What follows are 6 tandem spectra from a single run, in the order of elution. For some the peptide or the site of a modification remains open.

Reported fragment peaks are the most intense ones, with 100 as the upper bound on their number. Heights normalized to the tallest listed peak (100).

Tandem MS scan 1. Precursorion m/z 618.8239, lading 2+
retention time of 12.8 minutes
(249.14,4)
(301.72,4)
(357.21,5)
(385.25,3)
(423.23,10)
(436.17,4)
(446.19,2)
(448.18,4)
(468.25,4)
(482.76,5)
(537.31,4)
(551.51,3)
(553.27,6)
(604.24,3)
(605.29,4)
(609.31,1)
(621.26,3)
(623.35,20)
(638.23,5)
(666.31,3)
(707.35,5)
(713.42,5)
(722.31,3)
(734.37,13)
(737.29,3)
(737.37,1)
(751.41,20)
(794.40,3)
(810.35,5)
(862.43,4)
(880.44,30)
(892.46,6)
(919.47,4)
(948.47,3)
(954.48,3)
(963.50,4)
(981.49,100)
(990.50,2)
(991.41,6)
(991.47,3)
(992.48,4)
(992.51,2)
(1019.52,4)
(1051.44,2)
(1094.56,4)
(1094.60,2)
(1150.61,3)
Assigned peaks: no ion series assigned
Best hit: no reliable match
Precursor neutral mass: 1235.633 Da

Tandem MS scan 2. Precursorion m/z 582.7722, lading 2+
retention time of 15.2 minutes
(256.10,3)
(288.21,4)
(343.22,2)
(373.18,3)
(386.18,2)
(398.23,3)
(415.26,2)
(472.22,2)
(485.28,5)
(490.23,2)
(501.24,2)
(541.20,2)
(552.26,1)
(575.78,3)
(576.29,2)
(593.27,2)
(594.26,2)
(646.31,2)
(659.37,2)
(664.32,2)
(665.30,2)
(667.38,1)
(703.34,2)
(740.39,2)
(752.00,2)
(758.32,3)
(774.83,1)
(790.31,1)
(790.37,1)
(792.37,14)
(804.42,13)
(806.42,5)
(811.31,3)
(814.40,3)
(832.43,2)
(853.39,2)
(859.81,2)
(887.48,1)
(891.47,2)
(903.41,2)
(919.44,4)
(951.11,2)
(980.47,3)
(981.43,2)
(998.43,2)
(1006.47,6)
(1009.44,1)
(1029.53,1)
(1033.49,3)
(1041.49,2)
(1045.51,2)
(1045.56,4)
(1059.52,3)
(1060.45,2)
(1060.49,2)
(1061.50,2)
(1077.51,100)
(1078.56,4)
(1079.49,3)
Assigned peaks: no ion series assigned
Best hit: unassigned
Precursor neutral mass: 1163.530 Da

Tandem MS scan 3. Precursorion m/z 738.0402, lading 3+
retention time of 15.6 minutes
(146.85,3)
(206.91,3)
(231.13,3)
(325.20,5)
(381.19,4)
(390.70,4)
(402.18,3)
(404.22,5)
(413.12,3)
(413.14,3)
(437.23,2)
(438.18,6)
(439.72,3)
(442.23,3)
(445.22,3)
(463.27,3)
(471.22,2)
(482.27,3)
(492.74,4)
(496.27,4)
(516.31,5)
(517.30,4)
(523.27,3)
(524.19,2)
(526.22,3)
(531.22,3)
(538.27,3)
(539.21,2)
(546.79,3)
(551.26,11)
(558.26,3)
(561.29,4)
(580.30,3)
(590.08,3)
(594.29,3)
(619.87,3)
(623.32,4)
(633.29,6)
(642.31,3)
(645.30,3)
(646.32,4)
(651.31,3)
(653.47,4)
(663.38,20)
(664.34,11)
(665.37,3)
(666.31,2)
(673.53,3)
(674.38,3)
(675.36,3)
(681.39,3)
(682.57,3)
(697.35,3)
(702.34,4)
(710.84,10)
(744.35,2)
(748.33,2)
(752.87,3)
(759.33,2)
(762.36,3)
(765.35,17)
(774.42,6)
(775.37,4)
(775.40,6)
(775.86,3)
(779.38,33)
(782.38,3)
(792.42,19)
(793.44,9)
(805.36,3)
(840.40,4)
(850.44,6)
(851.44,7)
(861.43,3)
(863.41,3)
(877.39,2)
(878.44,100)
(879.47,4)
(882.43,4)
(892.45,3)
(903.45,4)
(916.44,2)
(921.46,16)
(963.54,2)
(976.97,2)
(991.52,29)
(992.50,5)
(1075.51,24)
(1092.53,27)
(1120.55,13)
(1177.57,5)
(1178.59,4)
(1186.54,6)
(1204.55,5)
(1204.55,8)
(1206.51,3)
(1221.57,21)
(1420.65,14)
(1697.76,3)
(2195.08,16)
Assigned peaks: no ion series assigned
Best hit: no reliable match
Precursor neutral mass: 2211.099 Da
A peptide near this m/z would explain some peaks: LGEHNIDVLEGGEQFIDAEK (3+, m/z 738.37): b_5 551.26, b_6 664.34, y_7 850.44, b_8 878.44, b_9 991.52

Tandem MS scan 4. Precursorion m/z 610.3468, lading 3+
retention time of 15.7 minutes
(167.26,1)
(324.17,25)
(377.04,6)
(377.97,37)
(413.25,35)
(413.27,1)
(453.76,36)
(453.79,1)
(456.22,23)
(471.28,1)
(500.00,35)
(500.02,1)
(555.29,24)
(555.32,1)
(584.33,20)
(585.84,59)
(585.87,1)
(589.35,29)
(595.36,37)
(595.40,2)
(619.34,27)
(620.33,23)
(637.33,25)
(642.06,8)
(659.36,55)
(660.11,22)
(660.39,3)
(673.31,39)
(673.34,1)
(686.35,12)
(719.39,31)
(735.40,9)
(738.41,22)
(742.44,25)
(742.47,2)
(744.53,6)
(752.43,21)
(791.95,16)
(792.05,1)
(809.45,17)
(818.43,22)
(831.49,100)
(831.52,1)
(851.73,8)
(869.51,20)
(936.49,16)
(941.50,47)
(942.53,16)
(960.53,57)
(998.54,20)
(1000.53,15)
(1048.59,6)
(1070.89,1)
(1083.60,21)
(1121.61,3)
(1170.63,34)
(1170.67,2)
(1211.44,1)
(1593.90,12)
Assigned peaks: no ion series assigned
Best hit: no peptide assigned
Precursor neutral mass: 1828.019 Da

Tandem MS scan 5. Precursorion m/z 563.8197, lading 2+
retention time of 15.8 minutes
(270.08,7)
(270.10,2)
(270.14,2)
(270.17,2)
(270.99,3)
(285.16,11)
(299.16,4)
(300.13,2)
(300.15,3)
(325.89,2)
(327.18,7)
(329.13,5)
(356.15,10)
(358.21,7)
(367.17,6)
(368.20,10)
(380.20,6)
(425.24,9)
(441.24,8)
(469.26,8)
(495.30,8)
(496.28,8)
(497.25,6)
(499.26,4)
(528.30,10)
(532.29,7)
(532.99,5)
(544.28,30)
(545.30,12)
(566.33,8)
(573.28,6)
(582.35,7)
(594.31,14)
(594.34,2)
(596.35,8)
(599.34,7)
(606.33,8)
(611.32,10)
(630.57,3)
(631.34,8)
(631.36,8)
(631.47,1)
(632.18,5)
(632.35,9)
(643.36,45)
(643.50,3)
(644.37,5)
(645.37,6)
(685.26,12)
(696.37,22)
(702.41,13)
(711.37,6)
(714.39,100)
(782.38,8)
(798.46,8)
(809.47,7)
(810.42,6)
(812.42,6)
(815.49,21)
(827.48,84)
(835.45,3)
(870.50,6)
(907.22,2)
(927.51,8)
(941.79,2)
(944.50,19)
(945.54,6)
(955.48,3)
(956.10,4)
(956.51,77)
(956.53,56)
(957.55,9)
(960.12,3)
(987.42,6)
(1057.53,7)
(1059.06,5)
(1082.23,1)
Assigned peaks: no ion series assigned
Best hit: not identified
Precursor neutral mass: 1125.625 Da

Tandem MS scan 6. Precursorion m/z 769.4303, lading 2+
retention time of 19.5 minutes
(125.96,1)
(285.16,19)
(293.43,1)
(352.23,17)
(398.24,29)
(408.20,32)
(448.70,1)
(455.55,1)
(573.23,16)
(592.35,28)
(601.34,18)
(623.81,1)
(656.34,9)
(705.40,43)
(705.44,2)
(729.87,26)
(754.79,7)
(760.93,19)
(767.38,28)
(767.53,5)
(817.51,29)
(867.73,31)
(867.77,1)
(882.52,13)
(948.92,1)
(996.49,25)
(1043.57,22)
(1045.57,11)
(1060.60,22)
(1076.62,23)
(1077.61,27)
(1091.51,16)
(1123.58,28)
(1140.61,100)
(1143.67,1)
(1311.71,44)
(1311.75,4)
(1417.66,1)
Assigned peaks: no ion series assigned
Best hit: no confident match
Precursor neutral mass: 1536.846 Da

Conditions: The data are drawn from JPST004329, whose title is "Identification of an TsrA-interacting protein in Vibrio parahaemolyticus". Recorded for this sample: organism: Vibrio parahaemolyticus; strain: RIMD2210633. The protein sample was treated with trypsin for digestion.